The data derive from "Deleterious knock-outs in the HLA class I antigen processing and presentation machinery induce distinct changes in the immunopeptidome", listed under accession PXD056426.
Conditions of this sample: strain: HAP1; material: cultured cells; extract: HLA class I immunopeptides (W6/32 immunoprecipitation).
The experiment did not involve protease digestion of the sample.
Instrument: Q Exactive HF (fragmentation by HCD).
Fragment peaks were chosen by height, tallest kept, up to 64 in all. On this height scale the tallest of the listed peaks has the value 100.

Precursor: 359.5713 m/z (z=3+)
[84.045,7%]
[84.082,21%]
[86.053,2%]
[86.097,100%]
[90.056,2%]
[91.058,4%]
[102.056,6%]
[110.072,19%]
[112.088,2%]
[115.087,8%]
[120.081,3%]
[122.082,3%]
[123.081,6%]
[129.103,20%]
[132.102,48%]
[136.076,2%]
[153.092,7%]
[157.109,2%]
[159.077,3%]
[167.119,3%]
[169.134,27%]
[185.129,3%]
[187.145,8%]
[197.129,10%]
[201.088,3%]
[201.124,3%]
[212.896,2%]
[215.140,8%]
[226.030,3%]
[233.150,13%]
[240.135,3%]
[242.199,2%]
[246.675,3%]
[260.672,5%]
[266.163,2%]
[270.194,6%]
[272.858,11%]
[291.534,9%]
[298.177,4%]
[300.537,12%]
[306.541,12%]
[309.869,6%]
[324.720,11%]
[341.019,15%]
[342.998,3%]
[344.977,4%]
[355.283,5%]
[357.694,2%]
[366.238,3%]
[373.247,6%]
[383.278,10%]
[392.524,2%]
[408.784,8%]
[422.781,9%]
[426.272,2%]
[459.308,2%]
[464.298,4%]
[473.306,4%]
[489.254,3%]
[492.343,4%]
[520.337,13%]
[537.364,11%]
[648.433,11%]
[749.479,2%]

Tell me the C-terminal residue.
Leucine or isoleucine (L/I).

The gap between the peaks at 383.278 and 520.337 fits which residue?
Taking the difference yields 137.059, in agreement with histidine (H), residue mass 137.059.

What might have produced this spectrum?
RLLHKPVTL
ID confidence: 99%
Could also be: nothing close

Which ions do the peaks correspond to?
84.08: imm K-NH3; 86.10: imm L/I; 110.07: imm H; 112.09: imm R-NH3; 132.10: y1; 169.13: int PV-CO; 197.13: int PV; 201.12: int VT; 215.14: y2-H2O; 233.15: y2; 242.20: a2; 260.67: b4²⁺; 266.16: int HK; 270.19: b2; 298.18: int PVT; 324.72: b5²⁺; 355.28: a3; 373.25: b6²⁺; 383.28: b3; 422.78: b7²⁺; 426.27: int KPVT; 464.30: b8-H2O²⁺; 473.31: b8²⁺; 492.34: a4; 520.34: b4; 648.43: b5